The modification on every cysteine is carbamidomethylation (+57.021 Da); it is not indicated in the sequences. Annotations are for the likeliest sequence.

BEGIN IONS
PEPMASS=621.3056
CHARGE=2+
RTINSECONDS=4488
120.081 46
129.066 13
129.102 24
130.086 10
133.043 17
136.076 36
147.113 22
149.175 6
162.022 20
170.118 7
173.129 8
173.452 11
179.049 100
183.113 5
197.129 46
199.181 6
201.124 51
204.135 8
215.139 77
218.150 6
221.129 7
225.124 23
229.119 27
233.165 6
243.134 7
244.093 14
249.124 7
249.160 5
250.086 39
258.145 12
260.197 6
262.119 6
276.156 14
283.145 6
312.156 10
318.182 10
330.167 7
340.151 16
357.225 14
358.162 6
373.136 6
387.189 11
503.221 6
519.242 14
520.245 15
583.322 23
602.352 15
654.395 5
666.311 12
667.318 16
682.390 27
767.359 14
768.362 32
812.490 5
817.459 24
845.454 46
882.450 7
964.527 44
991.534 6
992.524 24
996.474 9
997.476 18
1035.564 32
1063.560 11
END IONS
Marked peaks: 179.049: y1 +C, 250.086: y2 +A, 201.124: b2 +TV, 357.225: b3 +R, 583.322: b5 +PE, 682.390: b6 +V, 845.454: b7 +Y, 992.524: b8 +F, 1063.560: b9 +A, 183.113: b2-18, 173.129: a2, 654.395: a6, 817.459: a7, 964.527: a8, 1035.564: a9, 120.081: imm. F, 133.043: imm. C(cam), 136.076: imm. Y
Plausible peptides:
- TVRPEVYFAC 99%
PTMs: only the fixed ones
Elemental formula: C56H84N14O16S
Calculated monoisotopic mass: 1240.5910 Da
Mass error: +4.5 ppm
Species: Fusobacterium nucleatum
Peptide ends: one end was not made by the enzyme

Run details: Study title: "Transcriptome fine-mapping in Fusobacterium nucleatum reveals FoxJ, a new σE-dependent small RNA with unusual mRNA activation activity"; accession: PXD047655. Organism(s): Fusobacterium nucleatum subsp. nucleatum ATCC 23726. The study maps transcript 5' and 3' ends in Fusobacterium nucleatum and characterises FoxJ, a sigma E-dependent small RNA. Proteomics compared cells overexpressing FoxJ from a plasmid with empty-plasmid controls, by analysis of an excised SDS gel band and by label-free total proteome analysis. Recorded for this sample: strain: ATCC 23726; material: cells; genome: NZ_CP028109.1. Digestion of the proteins employed trypsin. Fragmentation was carried out by HCD, with Orbitrap Fusion as the instrument.